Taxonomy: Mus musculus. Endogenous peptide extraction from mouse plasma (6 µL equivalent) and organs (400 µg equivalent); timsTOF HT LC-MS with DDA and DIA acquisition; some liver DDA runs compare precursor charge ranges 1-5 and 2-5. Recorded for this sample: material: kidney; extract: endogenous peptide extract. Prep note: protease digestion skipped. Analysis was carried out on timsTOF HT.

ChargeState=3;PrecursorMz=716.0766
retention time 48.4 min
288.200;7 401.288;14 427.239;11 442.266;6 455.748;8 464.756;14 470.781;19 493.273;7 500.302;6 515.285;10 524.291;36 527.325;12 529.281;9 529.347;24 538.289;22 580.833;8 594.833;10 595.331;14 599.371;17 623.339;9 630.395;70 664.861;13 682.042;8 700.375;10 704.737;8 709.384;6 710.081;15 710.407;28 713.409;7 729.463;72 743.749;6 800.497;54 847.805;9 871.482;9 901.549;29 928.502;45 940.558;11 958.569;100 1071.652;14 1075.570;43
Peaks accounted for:
288.200 → y2
401.288 → y3
529.347 → y4
630.395 → y5
729.463 → y6
800.497 → y7
901.549 → y8
958.569 → y9
1071.652 → y10
500.302 → b4
599.371 → b5
713.409 → b7
871.482 → b9
928.502 → b10
464.756 → b10++
1075.570 → b11
538.289 → b11++
594.833 → b12++
623.339 → b13++
709.384 → b15++
442.266 → y8-H2O++
940.558 → y9-H2O
470.781 → y9-H2O++
527.325 → y10-H2O++
427.239 → b9-H2O++
455.748 → b10-H2O++
529.281 → b11-H2O++
664.861 → b14-H2O++
700.375 → b15-H2O++
710.081 → precursor-H2O+++
710.407 → precursor-NH3+++
595.331 → b12++ isotope
Best candidate: MRVLVGGGTGFIGTAVTQLLR 0.99
Formula: C95H164N28O26S | Monoisotopic mass: 2145.2092 Da | Explained intensity: 89% | Cleavages seen: 14 of 20 | Protein's organism: Mus musculus | Neutral mass: 2145.208 Da | Stretches of unproven order: M1-L4, G8-T9, L20-R21